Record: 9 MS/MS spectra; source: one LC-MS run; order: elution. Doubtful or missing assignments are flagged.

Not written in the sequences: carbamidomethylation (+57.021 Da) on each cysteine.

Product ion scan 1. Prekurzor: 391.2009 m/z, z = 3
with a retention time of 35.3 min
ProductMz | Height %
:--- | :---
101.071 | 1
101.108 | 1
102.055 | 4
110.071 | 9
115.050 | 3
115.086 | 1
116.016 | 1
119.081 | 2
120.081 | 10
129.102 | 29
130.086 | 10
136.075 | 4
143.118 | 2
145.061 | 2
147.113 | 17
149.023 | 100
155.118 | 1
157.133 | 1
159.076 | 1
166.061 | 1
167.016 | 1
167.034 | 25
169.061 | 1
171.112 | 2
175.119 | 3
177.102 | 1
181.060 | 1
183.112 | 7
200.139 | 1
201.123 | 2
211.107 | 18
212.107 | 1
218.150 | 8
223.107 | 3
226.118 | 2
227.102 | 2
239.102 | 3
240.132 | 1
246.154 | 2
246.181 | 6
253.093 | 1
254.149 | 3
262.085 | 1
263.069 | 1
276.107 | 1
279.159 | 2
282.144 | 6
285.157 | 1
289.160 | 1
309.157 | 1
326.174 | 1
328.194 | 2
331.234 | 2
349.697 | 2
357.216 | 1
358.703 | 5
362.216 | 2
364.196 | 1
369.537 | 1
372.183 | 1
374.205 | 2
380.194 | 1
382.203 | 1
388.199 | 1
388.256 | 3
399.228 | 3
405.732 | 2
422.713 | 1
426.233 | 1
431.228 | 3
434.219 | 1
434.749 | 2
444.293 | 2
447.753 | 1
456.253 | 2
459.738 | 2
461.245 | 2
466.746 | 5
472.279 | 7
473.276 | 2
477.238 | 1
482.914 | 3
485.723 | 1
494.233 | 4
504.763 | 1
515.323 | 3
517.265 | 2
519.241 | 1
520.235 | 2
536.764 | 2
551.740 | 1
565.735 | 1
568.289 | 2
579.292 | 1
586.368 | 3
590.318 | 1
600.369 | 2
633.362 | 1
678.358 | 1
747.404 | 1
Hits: none found
Precursor neutral mass: 1170.581 Da

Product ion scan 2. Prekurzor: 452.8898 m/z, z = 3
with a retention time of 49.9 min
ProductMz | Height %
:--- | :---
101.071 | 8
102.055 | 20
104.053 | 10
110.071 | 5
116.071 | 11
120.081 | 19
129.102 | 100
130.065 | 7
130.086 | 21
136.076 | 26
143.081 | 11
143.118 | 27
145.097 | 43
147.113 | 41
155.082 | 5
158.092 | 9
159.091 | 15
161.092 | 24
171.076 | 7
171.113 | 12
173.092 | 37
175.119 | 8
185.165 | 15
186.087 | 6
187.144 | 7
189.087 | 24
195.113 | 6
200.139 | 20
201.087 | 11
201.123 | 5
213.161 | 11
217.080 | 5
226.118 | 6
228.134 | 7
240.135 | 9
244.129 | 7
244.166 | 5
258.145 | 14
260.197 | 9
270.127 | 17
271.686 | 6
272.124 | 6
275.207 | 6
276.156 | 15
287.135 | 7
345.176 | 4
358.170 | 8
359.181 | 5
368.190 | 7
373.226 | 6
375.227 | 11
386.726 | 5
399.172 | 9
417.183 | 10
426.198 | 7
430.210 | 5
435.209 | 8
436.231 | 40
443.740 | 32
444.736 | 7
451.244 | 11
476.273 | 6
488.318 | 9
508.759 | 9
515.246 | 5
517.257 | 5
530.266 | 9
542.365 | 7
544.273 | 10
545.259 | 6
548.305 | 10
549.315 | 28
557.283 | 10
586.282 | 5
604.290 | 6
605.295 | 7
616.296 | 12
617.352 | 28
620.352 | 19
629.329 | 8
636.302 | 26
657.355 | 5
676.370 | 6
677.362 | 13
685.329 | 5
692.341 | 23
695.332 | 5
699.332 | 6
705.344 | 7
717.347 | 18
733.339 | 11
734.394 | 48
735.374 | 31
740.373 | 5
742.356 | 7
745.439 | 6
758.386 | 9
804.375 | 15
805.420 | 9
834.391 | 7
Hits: unassigned
Precursor neutral mass: 1355.648 Da

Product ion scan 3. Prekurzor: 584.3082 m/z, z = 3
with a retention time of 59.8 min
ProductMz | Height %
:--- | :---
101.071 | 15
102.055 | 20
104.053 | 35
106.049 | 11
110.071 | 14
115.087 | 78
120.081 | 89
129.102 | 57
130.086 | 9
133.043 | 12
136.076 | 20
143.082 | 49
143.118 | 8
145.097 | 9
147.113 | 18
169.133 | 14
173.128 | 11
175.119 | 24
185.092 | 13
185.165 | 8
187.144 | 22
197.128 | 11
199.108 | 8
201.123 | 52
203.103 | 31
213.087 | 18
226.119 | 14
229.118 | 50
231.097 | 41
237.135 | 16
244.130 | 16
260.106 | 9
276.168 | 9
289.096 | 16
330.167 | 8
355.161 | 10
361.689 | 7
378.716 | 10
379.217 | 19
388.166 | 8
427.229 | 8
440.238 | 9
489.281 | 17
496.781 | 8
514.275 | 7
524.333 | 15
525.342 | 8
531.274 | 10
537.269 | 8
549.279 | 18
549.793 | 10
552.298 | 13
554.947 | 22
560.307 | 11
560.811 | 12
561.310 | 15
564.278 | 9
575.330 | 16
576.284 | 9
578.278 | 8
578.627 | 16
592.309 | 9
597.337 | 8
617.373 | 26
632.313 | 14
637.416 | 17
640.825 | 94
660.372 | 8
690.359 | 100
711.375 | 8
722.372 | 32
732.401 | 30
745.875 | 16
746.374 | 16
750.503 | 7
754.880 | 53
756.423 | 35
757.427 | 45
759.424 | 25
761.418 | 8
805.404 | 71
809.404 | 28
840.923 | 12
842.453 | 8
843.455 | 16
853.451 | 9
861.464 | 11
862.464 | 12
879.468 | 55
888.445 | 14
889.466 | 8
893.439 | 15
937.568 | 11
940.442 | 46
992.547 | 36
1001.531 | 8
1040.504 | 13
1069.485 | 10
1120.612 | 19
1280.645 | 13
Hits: not identified
Precursor neutral mass: 1749.903 Da
Part of the spectrum fits: AATEVCQLFDKNVTR, 3+, precursor 584.63. Ions: 143.082 b2 | 175.119 y1 | 244.130 b3 | 276.168 y2 | 489.281 y4 | 617.373 y5 | 732.401 y6 | 879.468 y7 | 992.547 y8 | 1120.612 y9 | 1280.645 y10

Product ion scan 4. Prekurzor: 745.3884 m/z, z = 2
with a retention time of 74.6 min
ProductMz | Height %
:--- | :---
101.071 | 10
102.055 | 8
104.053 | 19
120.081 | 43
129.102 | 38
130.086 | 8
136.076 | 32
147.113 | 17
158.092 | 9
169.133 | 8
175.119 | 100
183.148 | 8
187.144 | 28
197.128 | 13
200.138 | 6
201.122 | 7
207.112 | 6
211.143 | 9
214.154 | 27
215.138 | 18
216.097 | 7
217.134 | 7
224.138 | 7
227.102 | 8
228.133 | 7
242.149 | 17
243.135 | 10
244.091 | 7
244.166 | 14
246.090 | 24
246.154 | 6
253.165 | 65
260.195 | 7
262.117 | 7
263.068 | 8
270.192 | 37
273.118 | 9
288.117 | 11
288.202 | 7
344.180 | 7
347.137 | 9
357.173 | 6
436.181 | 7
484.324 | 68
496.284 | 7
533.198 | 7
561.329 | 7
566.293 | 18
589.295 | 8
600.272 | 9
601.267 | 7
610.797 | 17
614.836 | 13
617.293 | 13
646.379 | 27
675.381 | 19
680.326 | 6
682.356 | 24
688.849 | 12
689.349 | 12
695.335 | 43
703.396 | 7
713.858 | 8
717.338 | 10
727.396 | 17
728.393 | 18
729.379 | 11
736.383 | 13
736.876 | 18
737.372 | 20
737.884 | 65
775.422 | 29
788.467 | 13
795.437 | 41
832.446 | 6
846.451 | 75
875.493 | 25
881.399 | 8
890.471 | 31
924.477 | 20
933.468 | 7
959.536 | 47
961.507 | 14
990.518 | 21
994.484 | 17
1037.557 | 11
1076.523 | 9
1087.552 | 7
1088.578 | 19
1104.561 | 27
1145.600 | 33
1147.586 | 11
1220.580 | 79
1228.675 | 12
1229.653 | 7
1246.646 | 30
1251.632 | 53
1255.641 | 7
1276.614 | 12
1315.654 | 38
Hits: unknown
Precursor neutral mass: 1488.762 Da

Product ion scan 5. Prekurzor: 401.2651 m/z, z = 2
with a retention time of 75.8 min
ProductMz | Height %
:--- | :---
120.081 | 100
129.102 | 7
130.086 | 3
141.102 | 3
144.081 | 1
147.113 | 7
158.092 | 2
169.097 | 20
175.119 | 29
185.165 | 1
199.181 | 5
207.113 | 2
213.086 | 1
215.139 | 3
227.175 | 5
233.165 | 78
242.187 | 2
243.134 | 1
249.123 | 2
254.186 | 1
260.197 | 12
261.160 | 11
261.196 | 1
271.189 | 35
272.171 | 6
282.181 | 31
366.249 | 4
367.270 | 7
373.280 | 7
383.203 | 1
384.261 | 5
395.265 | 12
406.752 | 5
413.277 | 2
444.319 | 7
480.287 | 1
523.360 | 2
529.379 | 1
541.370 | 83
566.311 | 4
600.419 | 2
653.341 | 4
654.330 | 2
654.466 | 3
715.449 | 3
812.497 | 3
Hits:
* FLPAILK, probable
Precursor mass error: -0.5 ppm
Precursor neutral mass: 800.516 Da
Residues the ladder does not order: F1-L2
Fragment assignments: 120.081 immonium F | 541.370 y5 | 233.165 a2 | 271.189 y5 2+ | 282.181 int(LPA) | 169.097 int(PA) | 260.197 y2 | 395.265 int(LPAI) | 261.160 b2 | 373.280 y3 | 147.113 y1 | 129.102 y1-H2O | 444.319 y4 | 199.181 int(IL-CO) | 227.175 int(IL) | 141.102 int(PA-CO) | 130.086 y1-NH3 | 242.187 y2-H2O

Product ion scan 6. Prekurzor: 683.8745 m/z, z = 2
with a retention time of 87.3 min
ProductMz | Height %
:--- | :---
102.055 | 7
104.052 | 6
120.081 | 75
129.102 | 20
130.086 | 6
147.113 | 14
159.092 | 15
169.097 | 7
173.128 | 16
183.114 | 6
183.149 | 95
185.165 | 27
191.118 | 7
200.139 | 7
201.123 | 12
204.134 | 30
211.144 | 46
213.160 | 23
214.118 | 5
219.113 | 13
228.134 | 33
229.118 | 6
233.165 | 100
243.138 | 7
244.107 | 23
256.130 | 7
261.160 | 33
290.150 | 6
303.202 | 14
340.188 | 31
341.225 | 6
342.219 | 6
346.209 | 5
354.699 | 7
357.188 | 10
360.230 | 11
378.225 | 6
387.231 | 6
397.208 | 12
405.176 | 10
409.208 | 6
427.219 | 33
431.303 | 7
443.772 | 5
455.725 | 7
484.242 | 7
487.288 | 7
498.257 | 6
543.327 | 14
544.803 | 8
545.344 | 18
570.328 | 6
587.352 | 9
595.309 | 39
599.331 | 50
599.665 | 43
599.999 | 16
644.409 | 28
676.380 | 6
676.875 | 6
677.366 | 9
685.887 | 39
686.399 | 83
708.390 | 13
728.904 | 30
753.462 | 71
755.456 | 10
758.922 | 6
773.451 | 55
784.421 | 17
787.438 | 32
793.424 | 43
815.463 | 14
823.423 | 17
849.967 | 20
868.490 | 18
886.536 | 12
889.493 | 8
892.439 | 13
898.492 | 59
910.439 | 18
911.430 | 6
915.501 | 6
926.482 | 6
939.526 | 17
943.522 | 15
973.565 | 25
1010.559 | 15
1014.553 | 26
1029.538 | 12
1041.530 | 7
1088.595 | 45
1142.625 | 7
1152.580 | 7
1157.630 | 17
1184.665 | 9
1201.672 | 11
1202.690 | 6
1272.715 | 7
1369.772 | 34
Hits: no confident match
Precursor neutral mass: 1365.734 Da

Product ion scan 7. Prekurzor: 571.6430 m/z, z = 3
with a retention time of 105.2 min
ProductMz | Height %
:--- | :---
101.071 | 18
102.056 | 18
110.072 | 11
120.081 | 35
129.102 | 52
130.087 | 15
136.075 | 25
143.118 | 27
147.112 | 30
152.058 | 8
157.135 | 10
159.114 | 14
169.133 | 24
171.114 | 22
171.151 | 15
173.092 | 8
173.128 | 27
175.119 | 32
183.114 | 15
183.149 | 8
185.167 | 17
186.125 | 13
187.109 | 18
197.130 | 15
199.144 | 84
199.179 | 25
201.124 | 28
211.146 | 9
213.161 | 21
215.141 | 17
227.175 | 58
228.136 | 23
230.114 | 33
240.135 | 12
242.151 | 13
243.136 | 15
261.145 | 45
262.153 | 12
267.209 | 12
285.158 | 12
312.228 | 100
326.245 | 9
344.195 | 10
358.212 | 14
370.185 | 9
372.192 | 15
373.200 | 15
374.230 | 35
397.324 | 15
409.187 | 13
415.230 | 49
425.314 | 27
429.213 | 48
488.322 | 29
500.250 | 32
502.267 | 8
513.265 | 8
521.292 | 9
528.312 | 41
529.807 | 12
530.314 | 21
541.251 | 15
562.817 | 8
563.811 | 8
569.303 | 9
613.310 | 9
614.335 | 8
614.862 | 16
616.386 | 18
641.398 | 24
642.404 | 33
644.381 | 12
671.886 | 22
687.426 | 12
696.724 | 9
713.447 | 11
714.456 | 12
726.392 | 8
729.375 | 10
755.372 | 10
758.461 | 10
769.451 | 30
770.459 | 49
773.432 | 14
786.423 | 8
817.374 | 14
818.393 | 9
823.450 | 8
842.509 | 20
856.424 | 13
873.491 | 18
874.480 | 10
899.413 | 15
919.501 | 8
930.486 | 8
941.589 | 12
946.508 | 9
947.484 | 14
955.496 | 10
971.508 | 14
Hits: no peptide assigned
Precursor neutral mass: 1711.907 Da

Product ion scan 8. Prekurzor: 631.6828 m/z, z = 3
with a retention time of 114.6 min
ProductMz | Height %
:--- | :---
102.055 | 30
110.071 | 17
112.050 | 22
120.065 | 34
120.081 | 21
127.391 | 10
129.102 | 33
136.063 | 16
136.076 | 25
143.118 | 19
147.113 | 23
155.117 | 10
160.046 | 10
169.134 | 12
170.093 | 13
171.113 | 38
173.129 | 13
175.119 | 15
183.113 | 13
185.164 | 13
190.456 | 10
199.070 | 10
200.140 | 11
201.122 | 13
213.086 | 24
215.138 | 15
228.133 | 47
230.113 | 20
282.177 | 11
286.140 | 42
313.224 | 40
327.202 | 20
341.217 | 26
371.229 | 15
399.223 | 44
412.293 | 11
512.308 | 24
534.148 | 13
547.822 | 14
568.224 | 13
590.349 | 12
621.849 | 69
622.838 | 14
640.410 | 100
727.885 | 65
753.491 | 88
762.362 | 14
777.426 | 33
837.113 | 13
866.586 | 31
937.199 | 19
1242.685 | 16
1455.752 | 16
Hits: unassigned
Precursor neutral mass: 1892.027 Da

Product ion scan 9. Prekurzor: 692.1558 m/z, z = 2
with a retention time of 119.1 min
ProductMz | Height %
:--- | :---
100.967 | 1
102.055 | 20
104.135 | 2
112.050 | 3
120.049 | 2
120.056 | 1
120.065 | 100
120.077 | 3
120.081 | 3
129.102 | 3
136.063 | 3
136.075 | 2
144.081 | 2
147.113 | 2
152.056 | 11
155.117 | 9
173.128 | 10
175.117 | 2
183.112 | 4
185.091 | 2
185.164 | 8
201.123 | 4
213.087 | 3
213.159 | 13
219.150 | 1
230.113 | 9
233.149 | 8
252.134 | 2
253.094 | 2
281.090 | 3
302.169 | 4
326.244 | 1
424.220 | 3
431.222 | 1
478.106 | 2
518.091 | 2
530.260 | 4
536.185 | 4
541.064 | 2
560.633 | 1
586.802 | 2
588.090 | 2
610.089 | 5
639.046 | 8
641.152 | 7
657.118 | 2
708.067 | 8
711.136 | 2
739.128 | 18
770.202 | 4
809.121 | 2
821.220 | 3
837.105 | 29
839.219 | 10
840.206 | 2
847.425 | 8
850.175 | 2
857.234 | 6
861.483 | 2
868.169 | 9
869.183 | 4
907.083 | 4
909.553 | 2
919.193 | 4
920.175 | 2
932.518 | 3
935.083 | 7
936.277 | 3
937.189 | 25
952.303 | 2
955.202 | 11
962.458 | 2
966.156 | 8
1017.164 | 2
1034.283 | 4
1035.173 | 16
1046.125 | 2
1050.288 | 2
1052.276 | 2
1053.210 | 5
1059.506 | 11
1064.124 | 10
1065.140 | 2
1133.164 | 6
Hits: no peptide assigned
Precursor neutral mass: 1382.297 Da

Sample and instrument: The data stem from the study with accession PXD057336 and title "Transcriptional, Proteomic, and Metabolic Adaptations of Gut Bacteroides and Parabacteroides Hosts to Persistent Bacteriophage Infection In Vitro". Proteins were subjected to digestion with trypsin. How were the spectra acquired? On Orbitrap Exploris 480, using HCD.